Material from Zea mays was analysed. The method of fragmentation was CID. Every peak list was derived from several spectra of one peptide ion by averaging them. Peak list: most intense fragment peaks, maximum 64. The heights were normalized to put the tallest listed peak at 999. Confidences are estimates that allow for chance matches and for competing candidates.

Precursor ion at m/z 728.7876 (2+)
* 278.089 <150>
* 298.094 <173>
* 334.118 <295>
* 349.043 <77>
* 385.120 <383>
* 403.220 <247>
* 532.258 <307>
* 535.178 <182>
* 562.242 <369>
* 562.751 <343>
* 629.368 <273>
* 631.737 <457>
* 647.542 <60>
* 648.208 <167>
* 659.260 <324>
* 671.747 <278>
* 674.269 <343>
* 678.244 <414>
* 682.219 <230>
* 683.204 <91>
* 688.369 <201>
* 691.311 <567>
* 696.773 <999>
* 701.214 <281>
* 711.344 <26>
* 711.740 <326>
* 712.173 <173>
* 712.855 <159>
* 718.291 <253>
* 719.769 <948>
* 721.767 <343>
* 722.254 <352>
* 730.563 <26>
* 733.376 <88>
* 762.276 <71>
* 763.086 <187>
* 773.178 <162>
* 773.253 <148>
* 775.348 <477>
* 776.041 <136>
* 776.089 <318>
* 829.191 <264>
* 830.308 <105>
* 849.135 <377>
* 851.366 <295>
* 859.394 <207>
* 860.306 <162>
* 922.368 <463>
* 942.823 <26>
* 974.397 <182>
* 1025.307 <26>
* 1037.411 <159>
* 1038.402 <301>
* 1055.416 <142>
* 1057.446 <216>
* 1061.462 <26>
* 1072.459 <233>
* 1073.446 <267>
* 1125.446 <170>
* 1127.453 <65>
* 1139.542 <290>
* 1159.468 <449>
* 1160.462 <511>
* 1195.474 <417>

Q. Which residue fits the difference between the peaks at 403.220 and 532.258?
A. Delta = 129.038; match: glutamate (E) (residue mass 129.043).

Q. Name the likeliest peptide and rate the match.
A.
#1 NM[Oxidation]ASDM[Oxidation]NEELDR, 0.99

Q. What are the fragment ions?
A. 403.22 is y3, 532.26 is y4, 535.18 is b5, 562.75 is y9²⁺, 671.75 is y11²⁺, 682.22 is b6, 696.77 is precursor-CH4SO²⁺, 719.77 is precursor-H2O²⁺, 775.35 is y6, 922.37 is y7, 1037.41 is y8, 1195.47 is y10

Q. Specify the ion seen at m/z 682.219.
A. That peak, m/z 682.219, is b6: the first 6 residues (NMASDM), charge 1+.